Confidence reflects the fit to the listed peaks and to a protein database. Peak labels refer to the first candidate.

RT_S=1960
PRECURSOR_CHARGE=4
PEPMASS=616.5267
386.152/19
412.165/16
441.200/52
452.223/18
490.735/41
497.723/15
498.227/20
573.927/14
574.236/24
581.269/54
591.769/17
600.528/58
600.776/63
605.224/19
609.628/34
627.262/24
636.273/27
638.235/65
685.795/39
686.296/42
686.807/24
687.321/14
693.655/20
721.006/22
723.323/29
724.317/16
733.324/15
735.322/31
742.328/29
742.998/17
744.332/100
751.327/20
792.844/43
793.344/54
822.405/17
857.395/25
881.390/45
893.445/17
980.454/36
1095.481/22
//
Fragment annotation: 452.223 is y3+ +NYR; 581.269 is y4+ +E; 744.332 is y5+ +Y; 881.390 is y6+ +H; 441.200 is y6++; 980.454 is y7+ +V; 490.735 is y7++; 1095.481 is y8+ +D; 685.795 is y10++ +TC(pam); 735.322 is y11++ +V; 792.844 is y12++ +D; 386.152 is b3+ +THM(ox); 638.235 is b5+ +HD; 751.327 is b6+ +L; 497.723 is b8++ +KD; 742.328 is b12++; 573.927 is b14+++ +VH; 574.236 is b5-CH4SO+; 687.321 is b6-CH4SO+; 733.324 is b12-H2O++; 723.323 is a6+; 600.528 is precursor-CH4SO++++; 600.776 is precursor-CH4SO++++ isotope; 686.296 is y10++ isotope; 793.344 is y12++ isotope
Likeliest peptide: THM(ox)HDLKDVTC(pam)DVHYENYR (confidence 99%)
Formula: C104H155N31O35S2
Calculated mass: 2462.0743 Da
Explained intensity: 75%
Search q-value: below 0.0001
Protein match: Septin-5 (SEPTIN5, Q99719)
Organism: Homo sapiens
Neutral mass: 2462.078 Da
Order not fixed by the main ion series: T1-M3, H4-D5, T10-C11, N17-R19

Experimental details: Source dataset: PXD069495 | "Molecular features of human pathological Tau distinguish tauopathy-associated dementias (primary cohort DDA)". This one is from Homo sapiens. Recorded for this sample: material: cerebral cortex; clinical group: chronic traumatic encephalopathy; extract: sarkosyl-insoluble fraction. Digested with trypsin. For these measurements the instrument was timsTOF Pro.